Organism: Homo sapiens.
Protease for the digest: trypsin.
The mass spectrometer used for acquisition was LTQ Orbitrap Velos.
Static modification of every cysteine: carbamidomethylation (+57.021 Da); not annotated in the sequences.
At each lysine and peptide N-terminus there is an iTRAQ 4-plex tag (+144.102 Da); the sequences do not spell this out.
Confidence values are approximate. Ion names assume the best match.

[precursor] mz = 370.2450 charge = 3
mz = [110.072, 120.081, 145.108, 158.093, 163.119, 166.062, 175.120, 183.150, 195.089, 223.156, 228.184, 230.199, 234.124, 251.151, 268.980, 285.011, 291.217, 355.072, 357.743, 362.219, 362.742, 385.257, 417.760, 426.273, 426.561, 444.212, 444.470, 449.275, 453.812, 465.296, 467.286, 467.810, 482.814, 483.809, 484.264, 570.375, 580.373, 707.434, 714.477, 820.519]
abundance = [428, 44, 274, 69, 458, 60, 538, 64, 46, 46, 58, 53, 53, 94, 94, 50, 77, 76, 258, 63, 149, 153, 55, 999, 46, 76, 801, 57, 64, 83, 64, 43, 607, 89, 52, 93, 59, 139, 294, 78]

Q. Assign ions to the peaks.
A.
immonium H	110.07
whole tag	145.11
y_1-NH3	158.09
y_1	175.12
int. HG	195.09
a_1	230.20
y_5^2	357.74
b_4^2	362.74
y_3	385.26
y_6-NH3^2	417.76
y_6^2	426.27
int. HGK	467.29
b_6^2	467.81
y_5	714.48

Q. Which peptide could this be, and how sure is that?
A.
1. LHGKPIR, 98%

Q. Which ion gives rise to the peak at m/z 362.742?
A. The peak at m/z 362.742 comes from b_4^2, that is, the first 4 residues (LHGK), charge 2+.

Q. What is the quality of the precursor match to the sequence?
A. A theoretical m/z of 370.2446 puts the error at +1.0 ppm.